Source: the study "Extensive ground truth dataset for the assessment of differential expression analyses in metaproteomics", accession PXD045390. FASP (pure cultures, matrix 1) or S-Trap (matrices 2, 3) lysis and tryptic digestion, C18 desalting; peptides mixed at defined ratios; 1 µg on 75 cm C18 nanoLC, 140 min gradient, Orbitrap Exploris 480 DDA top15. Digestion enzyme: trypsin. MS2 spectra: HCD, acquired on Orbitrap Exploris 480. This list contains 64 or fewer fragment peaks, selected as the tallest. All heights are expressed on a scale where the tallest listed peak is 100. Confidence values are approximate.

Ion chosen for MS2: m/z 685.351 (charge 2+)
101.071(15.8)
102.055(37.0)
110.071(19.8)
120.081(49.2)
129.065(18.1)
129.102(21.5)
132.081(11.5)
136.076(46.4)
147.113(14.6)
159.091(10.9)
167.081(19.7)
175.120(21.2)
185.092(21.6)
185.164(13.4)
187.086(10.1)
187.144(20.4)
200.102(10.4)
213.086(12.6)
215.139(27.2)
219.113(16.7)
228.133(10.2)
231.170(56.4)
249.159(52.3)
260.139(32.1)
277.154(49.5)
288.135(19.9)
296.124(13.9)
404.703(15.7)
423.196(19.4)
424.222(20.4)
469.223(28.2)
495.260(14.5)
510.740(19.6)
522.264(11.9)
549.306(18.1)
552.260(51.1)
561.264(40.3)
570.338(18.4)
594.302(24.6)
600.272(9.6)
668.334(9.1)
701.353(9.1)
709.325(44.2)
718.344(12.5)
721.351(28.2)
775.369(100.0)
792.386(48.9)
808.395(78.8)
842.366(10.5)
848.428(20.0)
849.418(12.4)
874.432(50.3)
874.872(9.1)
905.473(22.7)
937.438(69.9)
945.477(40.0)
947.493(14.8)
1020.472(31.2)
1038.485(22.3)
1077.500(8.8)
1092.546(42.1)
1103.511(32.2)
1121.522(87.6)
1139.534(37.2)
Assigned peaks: 231.170 [y2], 594.302 [b6], 709.325 [b7], 808.395 [b8], 404.703 [b8^2], 937.438 [b9], 469.223 [b9^2], 1038.485 [b10], 1139.534 [b11], 1020.472 [b10-18], 510.740 [b10-18^2], 1121.522 [b11-18], 561.264 [b11-18^2], 102.055 [E immonium], 110.071 [H immonium]
Best match: ATHGNIDVETTLV - 99%
Modified residues: none
Formula: C58H96N16O22
Calculated monoisotopic mass: 1368.6885 Da
Intensity explained: 34%
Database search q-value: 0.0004
Neutral mass: 1368.687 Da
Order not fixed by the main ion series: A1-I6, L12-V13
Likely also present: FGNM(+15.99)LAGDGPFTK/2 at m/z 685.82, with 147.113 [y1], 549.306 [y5], 721.351 [y7], 792.386 [y8], 905.473 [y9]